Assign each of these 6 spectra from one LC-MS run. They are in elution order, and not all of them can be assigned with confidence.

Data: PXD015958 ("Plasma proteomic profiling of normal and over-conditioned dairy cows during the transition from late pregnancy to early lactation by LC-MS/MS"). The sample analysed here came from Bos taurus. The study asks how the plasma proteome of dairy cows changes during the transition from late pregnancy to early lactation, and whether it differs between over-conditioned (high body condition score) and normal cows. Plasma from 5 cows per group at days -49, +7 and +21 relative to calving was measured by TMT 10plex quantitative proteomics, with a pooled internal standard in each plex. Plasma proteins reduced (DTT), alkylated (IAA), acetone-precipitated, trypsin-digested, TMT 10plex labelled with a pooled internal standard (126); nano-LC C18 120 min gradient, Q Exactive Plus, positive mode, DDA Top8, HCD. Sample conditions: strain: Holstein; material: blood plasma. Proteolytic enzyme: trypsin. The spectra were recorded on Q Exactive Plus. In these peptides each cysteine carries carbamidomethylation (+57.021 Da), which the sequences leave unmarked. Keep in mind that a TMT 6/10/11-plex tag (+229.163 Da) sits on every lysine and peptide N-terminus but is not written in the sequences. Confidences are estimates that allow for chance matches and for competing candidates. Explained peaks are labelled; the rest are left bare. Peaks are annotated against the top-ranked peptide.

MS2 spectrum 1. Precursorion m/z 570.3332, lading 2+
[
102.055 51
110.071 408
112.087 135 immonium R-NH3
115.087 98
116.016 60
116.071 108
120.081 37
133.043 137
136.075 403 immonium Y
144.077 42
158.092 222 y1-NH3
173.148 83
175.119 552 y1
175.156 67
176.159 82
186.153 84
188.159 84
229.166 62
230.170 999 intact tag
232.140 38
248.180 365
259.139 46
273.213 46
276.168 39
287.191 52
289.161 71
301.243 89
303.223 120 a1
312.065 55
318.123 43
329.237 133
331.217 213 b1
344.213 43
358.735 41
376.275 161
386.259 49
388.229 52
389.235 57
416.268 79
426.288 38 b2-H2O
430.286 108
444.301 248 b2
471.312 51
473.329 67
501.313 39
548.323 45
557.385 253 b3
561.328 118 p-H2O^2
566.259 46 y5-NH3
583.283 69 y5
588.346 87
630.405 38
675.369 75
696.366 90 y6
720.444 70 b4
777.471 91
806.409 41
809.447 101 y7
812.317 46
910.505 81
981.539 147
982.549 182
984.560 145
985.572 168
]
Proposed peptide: TIIYASSR (weak)

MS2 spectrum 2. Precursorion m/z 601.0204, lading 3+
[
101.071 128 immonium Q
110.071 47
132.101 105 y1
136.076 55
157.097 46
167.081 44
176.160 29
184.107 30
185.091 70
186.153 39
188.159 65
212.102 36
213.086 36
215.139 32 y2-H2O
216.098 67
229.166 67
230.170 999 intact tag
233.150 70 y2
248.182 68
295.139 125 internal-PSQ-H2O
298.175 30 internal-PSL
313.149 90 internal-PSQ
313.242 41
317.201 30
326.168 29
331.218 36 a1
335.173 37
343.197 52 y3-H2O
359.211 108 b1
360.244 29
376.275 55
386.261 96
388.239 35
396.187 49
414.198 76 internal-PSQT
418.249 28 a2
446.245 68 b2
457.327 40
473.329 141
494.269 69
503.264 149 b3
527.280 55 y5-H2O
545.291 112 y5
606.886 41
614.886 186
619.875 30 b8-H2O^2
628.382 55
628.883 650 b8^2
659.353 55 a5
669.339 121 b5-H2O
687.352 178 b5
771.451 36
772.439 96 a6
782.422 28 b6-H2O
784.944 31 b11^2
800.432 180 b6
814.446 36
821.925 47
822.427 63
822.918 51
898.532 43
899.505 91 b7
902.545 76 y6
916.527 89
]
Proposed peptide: ESGPSLVKPSQTL (very strong)

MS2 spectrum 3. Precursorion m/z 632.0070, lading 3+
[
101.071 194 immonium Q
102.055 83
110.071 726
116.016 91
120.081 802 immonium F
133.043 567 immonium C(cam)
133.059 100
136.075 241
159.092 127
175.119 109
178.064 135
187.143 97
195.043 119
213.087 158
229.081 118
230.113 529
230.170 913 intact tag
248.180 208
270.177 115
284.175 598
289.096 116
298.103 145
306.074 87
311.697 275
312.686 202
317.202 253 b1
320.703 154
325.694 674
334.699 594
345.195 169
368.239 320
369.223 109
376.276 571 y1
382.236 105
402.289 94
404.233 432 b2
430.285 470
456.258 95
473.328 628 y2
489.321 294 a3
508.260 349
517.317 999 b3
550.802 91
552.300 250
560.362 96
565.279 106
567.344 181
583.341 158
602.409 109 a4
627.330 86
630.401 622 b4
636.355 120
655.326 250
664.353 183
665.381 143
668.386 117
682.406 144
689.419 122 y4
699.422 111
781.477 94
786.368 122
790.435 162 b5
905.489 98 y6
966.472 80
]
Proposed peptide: SSLICQATDFS[Dehydrated]PK (very weak) / SSLICQATD[Dehydrated]FSPK (very weak) / SSLICQAT[Dehydrated]DFSPK (very weak)

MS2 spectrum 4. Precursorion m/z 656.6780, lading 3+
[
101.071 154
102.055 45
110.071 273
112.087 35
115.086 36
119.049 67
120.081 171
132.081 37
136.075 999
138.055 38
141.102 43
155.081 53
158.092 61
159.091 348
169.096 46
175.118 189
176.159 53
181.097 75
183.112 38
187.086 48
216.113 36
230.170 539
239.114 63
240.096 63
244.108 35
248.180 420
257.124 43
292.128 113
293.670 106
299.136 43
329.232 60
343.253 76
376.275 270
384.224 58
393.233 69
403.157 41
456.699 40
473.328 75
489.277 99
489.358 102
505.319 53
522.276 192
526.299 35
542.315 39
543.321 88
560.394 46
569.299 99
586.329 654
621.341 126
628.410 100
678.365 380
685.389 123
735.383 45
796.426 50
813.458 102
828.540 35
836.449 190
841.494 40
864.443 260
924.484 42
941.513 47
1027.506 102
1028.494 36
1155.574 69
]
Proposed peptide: no reliable match

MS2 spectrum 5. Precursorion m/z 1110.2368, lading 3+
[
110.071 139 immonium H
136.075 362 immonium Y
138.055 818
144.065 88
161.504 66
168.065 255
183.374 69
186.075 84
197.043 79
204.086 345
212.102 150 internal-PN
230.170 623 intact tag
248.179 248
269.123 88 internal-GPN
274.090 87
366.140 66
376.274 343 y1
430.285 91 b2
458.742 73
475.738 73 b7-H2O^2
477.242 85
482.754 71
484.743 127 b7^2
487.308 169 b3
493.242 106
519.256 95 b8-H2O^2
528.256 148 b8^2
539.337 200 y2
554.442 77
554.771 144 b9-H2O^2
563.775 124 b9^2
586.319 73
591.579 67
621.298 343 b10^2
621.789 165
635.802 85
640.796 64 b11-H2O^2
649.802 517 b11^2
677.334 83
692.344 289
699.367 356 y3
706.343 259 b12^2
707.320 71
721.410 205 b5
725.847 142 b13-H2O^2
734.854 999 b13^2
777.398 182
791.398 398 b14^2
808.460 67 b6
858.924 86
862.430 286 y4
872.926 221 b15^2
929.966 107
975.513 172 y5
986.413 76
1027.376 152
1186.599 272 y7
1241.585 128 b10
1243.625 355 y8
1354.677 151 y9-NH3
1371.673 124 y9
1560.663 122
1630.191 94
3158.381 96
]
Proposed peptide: SLGPHSCSAN[Deamidated]GLGLYLVQGPNLYCYK isolated at M+1 (strong)

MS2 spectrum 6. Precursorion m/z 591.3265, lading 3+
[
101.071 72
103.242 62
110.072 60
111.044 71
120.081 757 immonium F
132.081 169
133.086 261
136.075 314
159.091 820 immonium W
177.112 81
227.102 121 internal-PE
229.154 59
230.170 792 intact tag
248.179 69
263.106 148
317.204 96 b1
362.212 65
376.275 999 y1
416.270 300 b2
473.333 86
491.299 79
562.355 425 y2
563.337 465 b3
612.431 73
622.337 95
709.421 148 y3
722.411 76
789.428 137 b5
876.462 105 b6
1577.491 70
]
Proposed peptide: SVFPESWFWK isolated at M+1 (very strong)